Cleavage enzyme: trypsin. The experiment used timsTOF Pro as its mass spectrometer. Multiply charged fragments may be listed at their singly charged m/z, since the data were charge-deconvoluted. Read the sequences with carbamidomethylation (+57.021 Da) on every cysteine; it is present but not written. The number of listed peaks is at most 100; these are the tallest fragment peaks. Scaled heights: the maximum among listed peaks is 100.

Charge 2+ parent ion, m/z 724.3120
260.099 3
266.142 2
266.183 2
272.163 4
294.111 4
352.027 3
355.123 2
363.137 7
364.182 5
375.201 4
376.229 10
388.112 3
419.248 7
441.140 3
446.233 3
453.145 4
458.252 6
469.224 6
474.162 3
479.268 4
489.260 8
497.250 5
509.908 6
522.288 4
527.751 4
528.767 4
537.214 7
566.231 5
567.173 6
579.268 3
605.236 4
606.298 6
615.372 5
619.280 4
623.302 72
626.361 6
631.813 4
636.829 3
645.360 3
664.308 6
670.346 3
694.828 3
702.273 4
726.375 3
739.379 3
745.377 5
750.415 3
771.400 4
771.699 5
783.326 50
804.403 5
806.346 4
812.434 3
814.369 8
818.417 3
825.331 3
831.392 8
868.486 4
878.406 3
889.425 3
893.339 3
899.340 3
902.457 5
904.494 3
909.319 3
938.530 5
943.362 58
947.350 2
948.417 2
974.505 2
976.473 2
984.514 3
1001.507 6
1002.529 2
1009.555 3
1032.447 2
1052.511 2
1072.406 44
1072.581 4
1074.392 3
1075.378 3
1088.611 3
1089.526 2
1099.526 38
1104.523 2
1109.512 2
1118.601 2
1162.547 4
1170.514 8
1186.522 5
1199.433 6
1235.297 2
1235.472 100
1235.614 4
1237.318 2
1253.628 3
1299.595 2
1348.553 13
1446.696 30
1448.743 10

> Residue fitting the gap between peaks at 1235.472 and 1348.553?
The two peaks differ by 113.081; this matches leucine or isoleucine (L/I), residue mass 113.084.

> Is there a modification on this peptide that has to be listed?
No, nothing to report.

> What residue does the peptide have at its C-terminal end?
It is arginine (R).

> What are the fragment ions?
469.224 y3 +YMR; 623.302 y5 +PG; 783.326 y6 +C; 943.362 y7 +C; 1072.406 y8 +E; 1235.472 y9 +Y; 1348.553 y10 +L; 376.229 b3 +VLY; 825.331 b6 +ECC; 453.145 int YEC; 566.231 int LYEC

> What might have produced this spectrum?
VLYECCPGYMR 99%

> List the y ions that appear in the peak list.
y3, y5, y6, y7, y8, y9 and y10.